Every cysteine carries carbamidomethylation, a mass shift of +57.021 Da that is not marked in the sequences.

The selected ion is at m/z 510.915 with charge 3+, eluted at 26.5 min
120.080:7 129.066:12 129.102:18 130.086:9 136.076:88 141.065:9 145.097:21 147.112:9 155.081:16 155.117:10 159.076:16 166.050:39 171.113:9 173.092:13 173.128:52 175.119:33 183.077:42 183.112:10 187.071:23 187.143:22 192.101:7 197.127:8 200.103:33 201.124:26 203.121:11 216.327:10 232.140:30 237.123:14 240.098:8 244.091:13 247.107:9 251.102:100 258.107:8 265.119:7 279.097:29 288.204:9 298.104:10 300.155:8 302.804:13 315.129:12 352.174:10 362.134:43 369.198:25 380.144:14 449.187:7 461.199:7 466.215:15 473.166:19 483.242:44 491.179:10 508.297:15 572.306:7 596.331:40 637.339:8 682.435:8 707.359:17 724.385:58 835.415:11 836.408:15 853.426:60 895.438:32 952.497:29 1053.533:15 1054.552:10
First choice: AQDYTVEQLNHGR
Conf.: near certain, 99%
Mods: none; Formula: C64H99N21O23; Theoretical neutral mass: 1529.7223 Da; Explained intensity: 69%; Bonds covered: 11 of 12; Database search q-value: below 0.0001; From protein: Protein-export membrane protein SecF (secF, B4EU16); Location: 17-29; Taxon: Proteus mirabilis; Residues the ladder does not order: A1-Q2
Assigned peaks:
- 175.119: y1
- 232.140: y2
- 369.198: y3
- 483.242: y4
- 596.331: y5
- 724.385: y6
- 853.426: y7
- 952.497: y8
- 1053.533: y9
- 200.103: b2
- 315.129: b3
- 352.174: y3-NH3
- 466.215: y4-NH3
- 707.359: y6-NH3
- 835.415: y7-H2O
- 836.408: y7-NH3
- 183.077: b2-NH3
- 298.104: b3-NH3
- 173.128: int(TV-CO)
- 183.112: int(TV-H2O)
- 201.124: int(TV)
- 237.123: int(YT-CO)
- 240.098: int(EQ-H2O)
- 244.091: int(QD)
- 247.107: int(YT-H2O)
- 251.102: int(DY-CO)
- 258.107: int(EQ)
- 265.119: int(YT)
- 279.097: int(DY)
- 362.134: int(DYT-H2O)
- 380.144: int(DYT)
- 136.076: immonium Y

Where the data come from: Species in the dataset: Candida albicans and Proteus mirabilis HI4320. Sample details: strain: HI4320; medium: KBM cell culture medium; treatment: none (unconditioned medium); time: 5 h. Peptides were produced with trypsin as the protease. The experiment used Q Exactive HF as its mass spectrometer.